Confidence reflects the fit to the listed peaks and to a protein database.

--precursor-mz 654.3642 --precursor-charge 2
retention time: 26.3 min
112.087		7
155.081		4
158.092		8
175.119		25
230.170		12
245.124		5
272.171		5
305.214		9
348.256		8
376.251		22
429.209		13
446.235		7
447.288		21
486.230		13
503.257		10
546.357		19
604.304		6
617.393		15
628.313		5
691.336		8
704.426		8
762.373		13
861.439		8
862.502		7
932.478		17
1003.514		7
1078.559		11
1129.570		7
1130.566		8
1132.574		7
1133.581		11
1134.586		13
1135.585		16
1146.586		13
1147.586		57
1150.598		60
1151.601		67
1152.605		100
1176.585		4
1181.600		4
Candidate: [TMTpro]-AAVASTGPSSR
Probability: 0.99
Theoretical neutral mass: 1306.7166 Da; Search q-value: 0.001; From protein: Microtubule-associated protein 4 (MAP4, P27816); Position in protein: 814-824; Neutral mass: 1306.714 Da; Peptide ends: one end was not made by the enzyme; Stretches of unproven order: P8-S10
Fragment matches:
ion	m/z
y1	175.119
y4	446.235
y5	503.257
y6	604.304
y7	691.336
y8	762.373
y9	861.439
y10	932.478
b1	376.251
b2	447.288
b3	546.357
b4	617.393
b5	704.426
b7	862.502
y1-17	158.092
y2-17	245.124
y4-17	429.209
y5-17	486.230
a1	348.256
imm. R-17	112.087
whole tag	305.214

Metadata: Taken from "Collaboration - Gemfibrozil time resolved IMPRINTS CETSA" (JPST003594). The origin of the sample is Homo sapiens. Sample details: strain: PC3; fraction: 7. Digestion of the proteins employed trypsin. Run on Q Exactive, fragmented with HCD.